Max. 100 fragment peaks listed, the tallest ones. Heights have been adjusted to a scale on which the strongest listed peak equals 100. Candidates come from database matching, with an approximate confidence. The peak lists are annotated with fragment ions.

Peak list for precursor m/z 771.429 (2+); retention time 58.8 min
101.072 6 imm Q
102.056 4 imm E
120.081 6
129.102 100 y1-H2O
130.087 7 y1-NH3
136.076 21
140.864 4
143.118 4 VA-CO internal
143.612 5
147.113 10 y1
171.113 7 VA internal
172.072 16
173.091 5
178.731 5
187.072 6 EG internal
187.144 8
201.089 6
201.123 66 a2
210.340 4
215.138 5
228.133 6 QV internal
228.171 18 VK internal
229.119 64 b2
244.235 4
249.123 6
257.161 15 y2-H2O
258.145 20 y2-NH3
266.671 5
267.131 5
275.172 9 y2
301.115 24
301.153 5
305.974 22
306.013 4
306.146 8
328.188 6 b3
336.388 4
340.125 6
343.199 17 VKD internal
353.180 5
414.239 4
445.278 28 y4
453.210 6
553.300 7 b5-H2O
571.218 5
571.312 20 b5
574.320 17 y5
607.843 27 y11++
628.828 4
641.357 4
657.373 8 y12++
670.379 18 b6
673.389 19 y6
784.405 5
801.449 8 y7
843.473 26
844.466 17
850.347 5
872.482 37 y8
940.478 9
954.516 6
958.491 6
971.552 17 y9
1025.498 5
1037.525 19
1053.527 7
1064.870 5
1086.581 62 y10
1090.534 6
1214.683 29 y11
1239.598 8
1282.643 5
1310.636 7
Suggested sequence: DIVKDVAQVEGIQK (99%)
Formula: C67H116N18O23
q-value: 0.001
Termini: one end was not made by the enzyme

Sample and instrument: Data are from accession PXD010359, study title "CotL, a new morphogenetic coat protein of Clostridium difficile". Material from Clostridioides difficile 630 was analysed. Recorded for this sample: strain: 630; material: spores; extract: total spore proteins, urea 8 M. Digestion was done with trypsin. The measurements used Q Exactive HF as the mass spectrometer and HCD for fragmentation.